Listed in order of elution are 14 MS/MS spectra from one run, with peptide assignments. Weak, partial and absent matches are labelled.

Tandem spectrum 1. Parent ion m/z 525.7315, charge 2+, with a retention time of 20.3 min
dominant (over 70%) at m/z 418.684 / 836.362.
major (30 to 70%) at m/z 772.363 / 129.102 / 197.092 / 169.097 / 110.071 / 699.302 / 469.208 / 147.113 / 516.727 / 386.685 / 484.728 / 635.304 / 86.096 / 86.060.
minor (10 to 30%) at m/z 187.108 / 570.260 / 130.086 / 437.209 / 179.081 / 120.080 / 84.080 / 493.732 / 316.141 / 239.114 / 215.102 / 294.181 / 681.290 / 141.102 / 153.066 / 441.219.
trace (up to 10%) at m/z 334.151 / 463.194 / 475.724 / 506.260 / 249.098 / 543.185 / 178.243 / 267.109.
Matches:
1. (ac)-ATHEEM(ox)FK - probable
Calculated mass: 1049.4488 Da
Ions assigned: immonium K-NH3 = 84.080, a1+ = 86.060, immonium H = 110.071, immonium F = 120.080, y1-H2O+ = 129.102, y1-NH3+ = 130.086, y1+ = 147.113, a2+ = 187.108, b2-H2O+ = 197.092, b2+ = 215.102, internal TH = 239.114, internal HE-H2O = 249.098, internal HE = 267.109, y2+ = 294.181, b3-H2O+ = 334.151, y6-CH4SO++ = 386.685, y6++ = 418.684, y7-CH4SO++ = 437.209, y3+ = 441.219, b4-H2O+ = 463.194, y7++ = 469.208, prec-CH4SO++ = 493.732, y4-CH4SO+ = 506.260, prec-H2O++ = 516.727, internal HEEM(ox) = 543.185, y4+ = 570.260, y5-CH4SO+ = 635.304, y5-H2O+ = 681.290, y5+ = 699.302, y6-CH4SO+ = 772.363, y6+ = 836.362

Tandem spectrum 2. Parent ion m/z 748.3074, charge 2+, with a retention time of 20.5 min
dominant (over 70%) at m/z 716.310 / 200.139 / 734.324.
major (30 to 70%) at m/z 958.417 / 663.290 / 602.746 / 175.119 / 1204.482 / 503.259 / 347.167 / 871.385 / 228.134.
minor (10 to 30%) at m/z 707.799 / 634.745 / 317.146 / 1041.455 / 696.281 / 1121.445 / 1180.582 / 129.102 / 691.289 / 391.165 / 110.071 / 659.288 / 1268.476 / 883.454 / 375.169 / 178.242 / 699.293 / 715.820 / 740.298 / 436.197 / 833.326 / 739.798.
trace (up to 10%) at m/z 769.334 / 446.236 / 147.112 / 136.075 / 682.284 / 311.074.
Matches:
1. NLM(ox)M(diox)SHAC(cam)GVGDR - probable
Calculated mass: 1494.6014 Da
Ions assigned: immonium H = 110.071, y1+ = 175.119, a2+ = 200.139, b2+ = 228.134, internal M(ox)M(diox) = 311.074, y3+ = 347.167, b3+ = 375.169, y8++ = 436.197, y4+ = 446.236, y5+ = 503.259, y11-CH4SO++ = 602.746, y11++ = 634.745, y12-CH4SO++ = 659.288, y6+ = 663.290, y12-H2O++ = 682.284, y12++ = 691.289, y7-H2O+ = 716.310, y7+ = 734.324, prec-NH3++ = 739.798, prec-NH3++ M+1 = 740.298, b7-CH4SO+ = 769.334, b7+ = 833.326, y8+ = 871.385, y9+ = 958.417, y10+ = 1121.445, y11-CH4SO+ = 1204.482, y11+ = 1268.476

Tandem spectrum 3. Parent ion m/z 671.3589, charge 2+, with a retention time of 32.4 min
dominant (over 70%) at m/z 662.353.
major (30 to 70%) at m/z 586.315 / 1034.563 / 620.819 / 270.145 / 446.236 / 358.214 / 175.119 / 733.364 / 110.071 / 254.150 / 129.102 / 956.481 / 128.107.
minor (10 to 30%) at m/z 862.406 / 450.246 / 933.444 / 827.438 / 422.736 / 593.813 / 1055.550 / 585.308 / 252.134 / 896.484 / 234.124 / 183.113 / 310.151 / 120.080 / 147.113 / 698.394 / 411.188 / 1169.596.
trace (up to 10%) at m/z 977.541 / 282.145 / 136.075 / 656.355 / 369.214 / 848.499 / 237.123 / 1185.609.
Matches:
1. (ac)-LNVEEIRPSSR - probable
Calculated mass: 1340.7048 Da
Ions assigned: a1+ = 128.107, y1+ = 175.119, b2-H2O+ = 252.134, b2+ = 270.145, y6++ = 358.214, b3+ = 369.214, y7++ = 422.736, y4+ = 446.236, y5-NH3+ = 585.308, y10++ = 593.813, prec-H2O++ = 662.353, y6-NH3+ = 698.394, y7-NH3+ = 827.438, b7+ = 896.484, y8-NH3+ = 956.481, y9-NH3+ = 1055.550, y10-NH3+ = 1169.596

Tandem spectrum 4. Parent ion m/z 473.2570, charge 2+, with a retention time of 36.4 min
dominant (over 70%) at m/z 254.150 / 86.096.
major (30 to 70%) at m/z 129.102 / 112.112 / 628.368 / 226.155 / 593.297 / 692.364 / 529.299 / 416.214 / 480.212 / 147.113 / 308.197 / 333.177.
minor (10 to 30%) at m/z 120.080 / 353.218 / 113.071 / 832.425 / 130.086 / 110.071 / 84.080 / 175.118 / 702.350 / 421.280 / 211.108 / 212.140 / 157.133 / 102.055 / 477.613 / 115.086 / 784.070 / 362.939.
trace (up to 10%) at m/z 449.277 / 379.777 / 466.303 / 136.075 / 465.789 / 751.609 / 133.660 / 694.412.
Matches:
1. (+26)-LNVLM(ox)GEK - likely
Ions assigned: immonium K-NH3 = 84.080, immonium L/I = 86.096, immonium E = 102.055, a1+ = 112.112, y1-H2O+ = 129.102, y1-NH3+ = 130.086, y1+ = 147.113, a2+ = 226.155, b2+ = 254.150, y3+ = 333.177, b3+ = 353.218, y4-CH4SO+ = 416.214, b4-NH3+ = 449.277, b4+ = 466.303, y4+ = 480.212, y5-CH4SO+ = 529.299, y5+ = 593.297, y6-CH4SO+ = 628.368, y6+ = 692.364

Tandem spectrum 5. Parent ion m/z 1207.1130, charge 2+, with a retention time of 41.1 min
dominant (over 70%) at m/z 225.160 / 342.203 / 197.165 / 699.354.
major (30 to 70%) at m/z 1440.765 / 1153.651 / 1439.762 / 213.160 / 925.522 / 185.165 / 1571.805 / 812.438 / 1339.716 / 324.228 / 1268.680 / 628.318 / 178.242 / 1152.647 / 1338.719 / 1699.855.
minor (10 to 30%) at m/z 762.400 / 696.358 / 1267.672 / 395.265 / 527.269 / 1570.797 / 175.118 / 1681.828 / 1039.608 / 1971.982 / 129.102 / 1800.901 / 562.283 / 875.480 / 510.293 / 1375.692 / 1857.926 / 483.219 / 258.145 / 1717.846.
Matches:
1. (+26)-VVVADGEVQDENKEISLTDAQK - possible
Ions assigned: y1-H2O+ = 129.102, a2+ = 197.165, b2+ = 225.160, y2-NH3+ = 258.145, b3+ = 324.228, b4+ = 395.265, b5+ = 510.293, y5+ = 562.283, b7+ = 696.358, y7+ = 762.400, y8+ = 875.480, y15-H2O+ = 1699.855, y15+ = 1717.846

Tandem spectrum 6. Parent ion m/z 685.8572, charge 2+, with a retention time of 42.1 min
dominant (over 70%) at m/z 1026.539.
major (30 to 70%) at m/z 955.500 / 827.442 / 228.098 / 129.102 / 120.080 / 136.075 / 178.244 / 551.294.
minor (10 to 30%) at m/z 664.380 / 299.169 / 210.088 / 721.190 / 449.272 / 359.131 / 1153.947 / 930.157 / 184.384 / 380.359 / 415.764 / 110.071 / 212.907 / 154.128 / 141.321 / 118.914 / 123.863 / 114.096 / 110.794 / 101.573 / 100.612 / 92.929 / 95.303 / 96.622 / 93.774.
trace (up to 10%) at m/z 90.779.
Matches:
1. ASSVAQYLQTRF - probable
Calculated mass: 1369.6990 Da
Peptide ends: one end was not made by the enzyme
Ions assigned: immonium F = 120.080, immonium Y = 136.075, b3-H2O+ = 228.098, internal VAQ = 299.169, y4+ = 551.294, y5+ = 664.380, y6+ = 827.442, y7+ = 955.500, y8+ = 1026.539

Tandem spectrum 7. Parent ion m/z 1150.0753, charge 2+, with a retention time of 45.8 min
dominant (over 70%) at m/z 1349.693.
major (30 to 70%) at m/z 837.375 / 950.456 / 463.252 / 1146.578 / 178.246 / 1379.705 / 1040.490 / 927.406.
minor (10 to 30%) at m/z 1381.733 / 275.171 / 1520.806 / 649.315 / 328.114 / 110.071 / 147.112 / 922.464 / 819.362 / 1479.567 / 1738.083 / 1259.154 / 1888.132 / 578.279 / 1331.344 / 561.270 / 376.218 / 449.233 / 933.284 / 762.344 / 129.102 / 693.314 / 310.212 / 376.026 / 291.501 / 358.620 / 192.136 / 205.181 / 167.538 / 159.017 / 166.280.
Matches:
1. (ac)-LSESPSHGLPVILYDADSTGAK - likely
Ions assigned: immonium H = 110.071, y1-H2O+ = 129.102, y1+ = 147.112, y3+ = 275.171, internal LPV = 310.212, y4+ = 376.218, y5+ = 463.252, y6+ = 578.279, y7+ = 649.315, b7-H2O+ = 762.344, b8-H2O+ = 819.362, b8+ = 837.375, a9+ = 922.464, y9+ = 927.406, b9+ = 950.456, y10+ = 1040.490, b11+ = 1146.578, y13+ = 1349.693

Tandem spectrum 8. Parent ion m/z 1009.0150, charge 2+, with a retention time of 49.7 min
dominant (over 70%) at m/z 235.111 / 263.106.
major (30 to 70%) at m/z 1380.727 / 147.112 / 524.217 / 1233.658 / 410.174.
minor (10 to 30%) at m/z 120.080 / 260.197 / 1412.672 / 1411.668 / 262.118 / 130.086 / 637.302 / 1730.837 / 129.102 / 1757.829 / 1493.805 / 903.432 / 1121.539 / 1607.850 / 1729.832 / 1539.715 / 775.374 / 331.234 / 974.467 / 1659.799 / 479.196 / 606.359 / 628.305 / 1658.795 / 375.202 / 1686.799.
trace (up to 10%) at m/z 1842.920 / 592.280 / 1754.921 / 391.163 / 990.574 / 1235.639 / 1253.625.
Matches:
1. M(diox)VFNIFGADRIDQFAIK - probable
Calculated mass: 2016.0139 Da
Ions assigned: immonium F = 120.080, y1-H2O+ = 129.102, y1-NH3+ = 130.086, y1+ = 147.112, a2+ = 235.111, y2+ = 260.197, internal FN = 262.118, b2+ = 263.106, y3+ = 331.234, internal FNI = 375.202, internal DQF = 391.163, b3+ = 410.174, b4+ = 524.217, b10++ = 592.280, y5+ = 606.359, b5+ = 637.302, y8+ = 990.574, y11+ = 1233.658, y12+ = 1380.727, b12+ = 1411.668, b12+ M+1 = 1412.672, y13+ = 1493.805, b13+ = 1539.715, y14+ = 1607.850, a14+ = 1658.795, a14+ M+1 = 1659.799, b14+ = 1686.799, a15+ = 1729.832, a15+ M+1 = 1730.837, y15+ = 1754.921, b15+ = 1757.829

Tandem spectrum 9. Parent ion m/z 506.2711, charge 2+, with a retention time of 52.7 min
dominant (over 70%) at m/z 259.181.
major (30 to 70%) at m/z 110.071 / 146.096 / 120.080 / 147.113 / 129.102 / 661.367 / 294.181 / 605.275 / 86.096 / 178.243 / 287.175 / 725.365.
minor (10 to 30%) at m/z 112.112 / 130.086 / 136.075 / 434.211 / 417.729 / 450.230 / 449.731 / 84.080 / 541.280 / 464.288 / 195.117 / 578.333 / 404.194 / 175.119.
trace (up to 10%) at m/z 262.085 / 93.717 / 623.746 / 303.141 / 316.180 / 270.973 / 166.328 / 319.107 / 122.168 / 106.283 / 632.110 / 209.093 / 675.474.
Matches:
1. (+26)-LFM(ox)NGIFK - probable
Calculated mass: 1010.5259 Da
Ions assigned: immonium K-NH3 = 84.080, immonium L/I = 86.096, a1+ = 112.112, immonium F = 120.080, y1-H2O+ = 129.102, y1-NH3+ = 130.086, y1+ = 147.113, a2+ = 259.181, internal M(ox)N = 262.085, b2+ = 287.175, y2+ = 294.181, internal M(ox)NG = 319.107, b3+ = 434.211, y4+ = 464.288, b5-CH4SO+ = 541.280, y5+ = 578.333, b5+ = 605.275, y6-CH4SO+ = 661.367, y6+ = 725.365

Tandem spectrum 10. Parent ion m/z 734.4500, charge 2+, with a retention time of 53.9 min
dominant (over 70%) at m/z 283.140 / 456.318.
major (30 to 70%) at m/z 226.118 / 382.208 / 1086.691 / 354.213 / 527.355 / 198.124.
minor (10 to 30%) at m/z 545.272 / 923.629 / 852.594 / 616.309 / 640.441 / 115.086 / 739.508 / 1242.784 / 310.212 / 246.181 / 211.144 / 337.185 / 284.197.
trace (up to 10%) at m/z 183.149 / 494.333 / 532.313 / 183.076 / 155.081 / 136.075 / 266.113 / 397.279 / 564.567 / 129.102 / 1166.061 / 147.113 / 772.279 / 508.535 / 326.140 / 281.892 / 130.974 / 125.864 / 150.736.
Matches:
1. (+26)-AQGVYALVIAPIVK - probable
Calculated mass: 1466.8861 Da
Ions assigned: y1-H2O+ = 129.102, immonium Y = 136.075, y1+ = 147.113, internal PI-CO = 183.149, a2+ = 198.124, internal PI = 211.144, b2+ = 226.118, y2+ = 246.181, b3-NH3+ = 266.113, b3+ = 283.140, internal ALV = 284.197, internal PIV = 310.212, a4+ = 354.213, b4+ = 382.208, internal ALVI = 397.279, y4+ = 456.318, y5+ = 527.355, b5+ = 545.272, b6+ = 616.309, y6+ = 640.441, y7+ = 739.508, y8+ = 852.594, y9+ = 923.629, y10+ = 1086.691, y12+ = 1242.784

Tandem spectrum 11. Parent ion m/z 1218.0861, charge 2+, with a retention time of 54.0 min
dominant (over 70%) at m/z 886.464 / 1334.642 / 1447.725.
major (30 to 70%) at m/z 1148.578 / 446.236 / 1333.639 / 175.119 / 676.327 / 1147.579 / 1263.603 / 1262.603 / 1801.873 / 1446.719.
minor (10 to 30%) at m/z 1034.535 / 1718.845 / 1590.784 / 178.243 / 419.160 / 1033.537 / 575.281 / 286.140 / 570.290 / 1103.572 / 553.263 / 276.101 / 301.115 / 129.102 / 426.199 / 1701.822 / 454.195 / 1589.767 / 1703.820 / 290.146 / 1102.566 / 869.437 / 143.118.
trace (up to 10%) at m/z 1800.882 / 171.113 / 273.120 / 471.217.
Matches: no peptide assigned

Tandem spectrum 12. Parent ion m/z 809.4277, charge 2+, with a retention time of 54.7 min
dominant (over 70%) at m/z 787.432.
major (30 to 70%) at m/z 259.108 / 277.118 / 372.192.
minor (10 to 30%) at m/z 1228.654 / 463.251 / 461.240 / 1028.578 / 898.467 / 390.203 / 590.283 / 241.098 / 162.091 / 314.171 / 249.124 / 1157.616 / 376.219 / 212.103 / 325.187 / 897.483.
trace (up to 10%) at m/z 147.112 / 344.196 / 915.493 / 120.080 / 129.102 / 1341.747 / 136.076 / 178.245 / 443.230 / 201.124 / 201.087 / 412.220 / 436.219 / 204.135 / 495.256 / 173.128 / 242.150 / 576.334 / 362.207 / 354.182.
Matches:
1. (fo)-FTIAELQPNISTAGK - possible
2. FT(fo)IAELQPNISTAGK - unlikely
Ions assigned (first sequence): immonium F = 120.080, y1-H2O+ = 129.102, y1+ = 147.112, internal IS-CO = 173.128, internal AE = 201.087, internal IS = 201.124, y2+ = 204.135, internal PN = 212.103, internal LQ = 242.150, a2+ = 249.124, b2-H2O+ = 259.108, b2+ = 277.118, internal IAE = 314.171, internal PNI = 325.187, a3+ = 362.207, b3-H2O+ = 372.192, y4+ = 376.219, b3+ = 390.203, internal PNIS = 412.220, b4-H2O+ = 443.230, b4+ = 461.240, y5+ = 463.251, y6+ = 576.334, b5+ = 590.283, y8+ = 787.432, y9-H2O+ = 897.483, y9-NH3+ = 898.467, y9+ = 915.493, y10+ = 1028.578, y11+ = 1157.616, y12+ = 1228.654, y13+ = 1341.747

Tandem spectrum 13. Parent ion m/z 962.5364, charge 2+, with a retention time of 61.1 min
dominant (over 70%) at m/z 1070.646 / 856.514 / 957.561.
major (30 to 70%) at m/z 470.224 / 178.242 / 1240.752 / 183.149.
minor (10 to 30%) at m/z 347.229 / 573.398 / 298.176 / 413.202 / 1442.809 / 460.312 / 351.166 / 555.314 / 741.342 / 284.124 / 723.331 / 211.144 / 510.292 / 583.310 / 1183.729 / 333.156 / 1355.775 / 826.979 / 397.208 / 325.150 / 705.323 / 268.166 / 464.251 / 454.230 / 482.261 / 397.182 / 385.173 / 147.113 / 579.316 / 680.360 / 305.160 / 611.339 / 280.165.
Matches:
1. (ac)-AGTPLSDGIITPADILSIK - likely
Ions assigned: y1+ = 147.113, internal PL-CO = 183.149, internal PL = 211.144, internal PLS-H2O = 280.165, internal PAD = 284.124, internal PLS = 298.176, y3+ = 347.229, b4-H2O+ = 351.166, internal TPAD = 385.173, internal PADI = 397.208, internal PLSD = 413.202, y4+ = 460.312, b5-H2O+ = 464.251, internal PLSDG = 470.224, b5+ = 482.261, internal PADIL = 510.292, y5+ = 573.398, internal PLSDGI = 583.310, b8-H2O+ = 723.331, b8+ = 741.342, y16++ = 826.979, y8+ = 856.514, y9+ = 957.561, y10+ = 1070.646, y11+ = 1183.729, y12+ = 1240.752, y13+ = 1355.775, y14+ = 1442.809

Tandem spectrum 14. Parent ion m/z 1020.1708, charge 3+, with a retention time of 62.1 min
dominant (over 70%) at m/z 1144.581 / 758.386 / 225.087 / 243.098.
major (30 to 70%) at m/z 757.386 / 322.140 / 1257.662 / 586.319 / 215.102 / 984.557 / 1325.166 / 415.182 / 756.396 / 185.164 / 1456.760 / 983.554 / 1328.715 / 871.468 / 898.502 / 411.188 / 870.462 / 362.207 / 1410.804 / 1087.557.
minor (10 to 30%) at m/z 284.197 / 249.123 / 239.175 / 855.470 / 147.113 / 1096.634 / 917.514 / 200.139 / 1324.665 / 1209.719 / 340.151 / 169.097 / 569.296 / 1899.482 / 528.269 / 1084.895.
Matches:
1. (+26)-ESPAPGGGTISAYM(ox)GALGAALGTMVANLSSHK - unlikely
2. (+26)-ESPAP(ox)GGGTISAYMGALGAALGTMVANLSSHK - unlikely
Ions assigned (first sequence): y1+ = 147.113, internal PA = 169.097, a2+ = 215.102, b2-H2O+ = 225.087, b2+ = 243.098, b3-H2O+ = 322.140, b3+ = 340.151, b4+ = 411.188, y7+ = 756.396, y8+ = 855.470, y10+ = 1087.557, y11+ = 1144.581, y12+ = 1257.662, y28++ = 1324.665, y28++ M+1 = 1325.166, y15+ = 1456.760

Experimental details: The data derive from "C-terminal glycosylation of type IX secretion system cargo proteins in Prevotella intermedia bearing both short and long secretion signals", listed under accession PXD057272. The sample originates from Prevotella intermedia ATCC 25611 = DSM 20706. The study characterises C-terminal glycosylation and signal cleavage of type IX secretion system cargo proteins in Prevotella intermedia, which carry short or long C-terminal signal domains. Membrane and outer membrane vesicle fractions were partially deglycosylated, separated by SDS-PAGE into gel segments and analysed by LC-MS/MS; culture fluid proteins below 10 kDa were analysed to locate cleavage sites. The sample: strain: ATCC 25611; medium: brain-heart infusion and tryptic soy broth with hemin, vitamin K and cysteine; time: 24 h growth. The sample was digested using trypsin. Recorded on Orbitrap Fusion Lumos.